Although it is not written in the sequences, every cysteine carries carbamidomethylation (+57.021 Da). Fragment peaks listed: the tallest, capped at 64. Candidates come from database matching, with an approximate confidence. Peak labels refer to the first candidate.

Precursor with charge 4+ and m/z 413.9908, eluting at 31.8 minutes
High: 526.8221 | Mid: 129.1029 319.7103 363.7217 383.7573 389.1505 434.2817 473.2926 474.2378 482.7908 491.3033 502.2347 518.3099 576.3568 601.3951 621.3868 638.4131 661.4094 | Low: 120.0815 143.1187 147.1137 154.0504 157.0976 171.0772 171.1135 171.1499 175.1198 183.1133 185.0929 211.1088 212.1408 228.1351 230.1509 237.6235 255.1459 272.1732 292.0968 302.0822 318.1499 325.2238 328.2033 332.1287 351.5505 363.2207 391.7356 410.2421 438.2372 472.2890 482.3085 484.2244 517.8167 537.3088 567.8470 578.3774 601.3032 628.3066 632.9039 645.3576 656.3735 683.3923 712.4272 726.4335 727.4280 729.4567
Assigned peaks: [(175.1198, "y1"), (272.1732, "y2"), (638.4131, "y5"), (319.7103, "y5++"), (383.7573, "y6++"), (434.2817, "y7++"), (491.3033, "y8++"), (526.8221, "y9++"), (351.5505, "y9+++"), (576.3568, "y10++"), (632.9039, "y11++"), (661.4094, "y12++"), (185.0929, "b2"), (332.1287, "b3"), (389.1505, "b4"), (502.2347, "b5"), (601.3032, "b6"), (255.1459, "y2-NH3"), (621.3868, "y5-NH3"), (482.7908, "y8-NH3++"), (517.8167, "y9-H2O++"), (518.3099, "y9-NH3++"), (567.8470, "y10-NH3++"), (438.2372, "b5-CH4SO"), (484.2244, "b5-H2O"), (537.3088, "b6-CH4SO"), (157.0976, "a2"), (474.2378, "a5"), (143.1187, "GL-CO internal"), (171.1135, "GL internal"), (212.1408, "TK-H2O internal"), (230.1509, "TK internal"), (292.0968, "SM(ox)G internal"), (318.1499, "M(ox)GL internal")]
Suggested sequence: PSM(ox)GLVANTKPIRPR, probability 99%
Modified residues: oxidation on M3 | Elemental formula: C71H125N23O20S | Precursor mass error: +9.0 ppm | Bond coverage: 11 of 14 | From protein: Monocarboxylate transporter 1 (SLC16A1, P53985) | Protein positions: 314-328 | Taxon: Homo sapiens | Observed mass: 1651.934 Da | Order not fixed by the main ion series: P1-S2, P11-R13

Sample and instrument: The sample derives from Homo sapiens. The peptides come from proteins digested with trypsin. How were the ions fragmented? By HCD.